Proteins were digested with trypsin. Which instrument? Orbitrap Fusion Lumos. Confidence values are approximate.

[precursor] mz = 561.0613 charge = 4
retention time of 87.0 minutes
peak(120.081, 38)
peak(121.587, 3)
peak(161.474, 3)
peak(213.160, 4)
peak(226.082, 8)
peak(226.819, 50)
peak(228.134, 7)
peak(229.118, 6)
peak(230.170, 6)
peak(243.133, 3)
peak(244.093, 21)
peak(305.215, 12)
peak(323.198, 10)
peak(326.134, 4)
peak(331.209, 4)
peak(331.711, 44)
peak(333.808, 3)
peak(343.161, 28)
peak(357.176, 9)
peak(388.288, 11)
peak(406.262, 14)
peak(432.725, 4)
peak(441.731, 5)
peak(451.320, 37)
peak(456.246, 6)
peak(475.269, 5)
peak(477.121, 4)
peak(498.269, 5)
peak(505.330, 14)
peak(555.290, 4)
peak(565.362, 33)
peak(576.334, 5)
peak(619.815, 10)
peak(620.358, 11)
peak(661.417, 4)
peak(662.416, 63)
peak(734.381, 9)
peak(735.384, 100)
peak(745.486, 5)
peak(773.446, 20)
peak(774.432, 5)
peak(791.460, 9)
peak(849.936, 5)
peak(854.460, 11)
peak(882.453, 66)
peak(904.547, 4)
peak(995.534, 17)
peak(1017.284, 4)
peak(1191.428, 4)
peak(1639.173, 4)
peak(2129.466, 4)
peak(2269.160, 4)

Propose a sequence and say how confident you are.
1. (tmtpro)-TVDDFINEVIEPNK(tmtpro) (99%)

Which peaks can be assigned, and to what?
120.081 Imm-F, 213.160 VI internal, 226.082 NE-H2O internal, 228.134 IN internal, 229.118 EV internal, 243.133 IE internal, 244.093 NE internal, 305.215 cleaved tag, 323.198 y3-NH3²⁺, 331.711 y3²⁺, 343.161 NEV internal, 357.176 INE internal, 406.262 b1, 451.320 y1, 456.246 INEV internal, 505.330 b2, 565.362 y2, 620.358 b3, 662.416 y3, 735.384 b4, 773.446 y4-H2O, 774.432 y4-NH3, 791.460 y4, 854.460 a5, 882.453 b5, 904.547 y5, 995.534 b6

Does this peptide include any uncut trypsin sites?
Missed sites: 0.